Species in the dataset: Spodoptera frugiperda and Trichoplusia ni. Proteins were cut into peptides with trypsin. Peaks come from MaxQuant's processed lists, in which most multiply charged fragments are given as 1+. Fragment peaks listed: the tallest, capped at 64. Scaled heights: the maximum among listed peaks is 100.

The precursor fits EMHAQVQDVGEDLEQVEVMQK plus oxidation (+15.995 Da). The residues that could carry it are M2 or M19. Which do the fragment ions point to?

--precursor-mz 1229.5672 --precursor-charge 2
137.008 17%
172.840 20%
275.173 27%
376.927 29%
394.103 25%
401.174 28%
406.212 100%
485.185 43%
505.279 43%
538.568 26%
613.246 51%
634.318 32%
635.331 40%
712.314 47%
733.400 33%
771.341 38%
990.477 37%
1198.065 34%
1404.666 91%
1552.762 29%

The modification is on M2: EM(ox)HAQVQDVGEDLEQVEVMQK. ion(s): y3 at 406.212, b5 at 613.246 and y12 at 1404.666 | fits: M2 | does not fit: M19.

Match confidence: 0.99
Peaks accounted for:
275.173,y2
406.212,y3
485.185,b4
505.279,y4
613.246,b5
634.318,y5
712.314,b6
733.400,y6
990.477,y8
1404.666,y12